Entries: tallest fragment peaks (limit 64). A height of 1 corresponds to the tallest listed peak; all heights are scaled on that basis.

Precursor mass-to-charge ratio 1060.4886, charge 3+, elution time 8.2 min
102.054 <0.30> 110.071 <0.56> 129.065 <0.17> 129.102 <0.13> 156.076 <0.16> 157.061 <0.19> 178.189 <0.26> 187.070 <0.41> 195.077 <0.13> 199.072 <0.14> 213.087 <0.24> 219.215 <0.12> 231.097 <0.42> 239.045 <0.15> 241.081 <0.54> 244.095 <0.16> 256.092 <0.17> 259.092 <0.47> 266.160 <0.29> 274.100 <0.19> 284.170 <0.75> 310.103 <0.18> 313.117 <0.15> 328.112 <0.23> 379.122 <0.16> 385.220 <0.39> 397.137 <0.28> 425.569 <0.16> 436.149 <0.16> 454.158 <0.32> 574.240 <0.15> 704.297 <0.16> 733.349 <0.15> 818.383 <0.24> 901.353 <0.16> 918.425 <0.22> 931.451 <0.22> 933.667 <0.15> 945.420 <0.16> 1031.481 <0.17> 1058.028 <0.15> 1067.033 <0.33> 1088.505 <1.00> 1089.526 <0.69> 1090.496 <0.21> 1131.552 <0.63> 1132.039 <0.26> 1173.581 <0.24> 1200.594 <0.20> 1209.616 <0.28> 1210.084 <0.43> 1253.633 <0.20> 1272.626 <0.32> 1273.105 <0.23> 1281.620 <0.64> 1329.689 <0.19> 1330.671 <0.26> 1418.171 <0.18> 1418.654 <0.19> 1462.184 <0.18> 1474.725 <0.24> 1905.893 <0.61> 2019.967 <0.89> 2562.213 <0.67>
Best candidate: EESSGEGSGVEILANRPYTDGPGGSGQYTHK
Estimated probability: 60%
Other candidates: anything else (40%)
Precursor neutral mass: 3178.444 Da
Fragment ions:
y11	1088.505
y2	284.170
y18	1905.893
H immonium	110.071
b2-H2O	241.081
b2	259.092
a2	231.097
y3	385.220
y25-NH3²⁺	1272.626
a1	102.054
y2-H2O	266.160
b3-H2O	328.112
y23-NH3²⁺	1200.594
internal SGE	274.100
y10	1031.481
internal SGE-H2O	256.092
b10-H2O	901.353
y6	733.349
y20-NH3²⁺	1058.028
y1-H2O	129.102

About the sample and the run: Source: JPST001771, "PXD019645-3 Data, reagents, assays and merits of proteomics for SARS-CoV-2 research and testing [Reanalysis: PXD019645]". Sample details: material: cells. Proteolysis was carried out with trypsin. The data come from Orbitrap Fusion Lumos.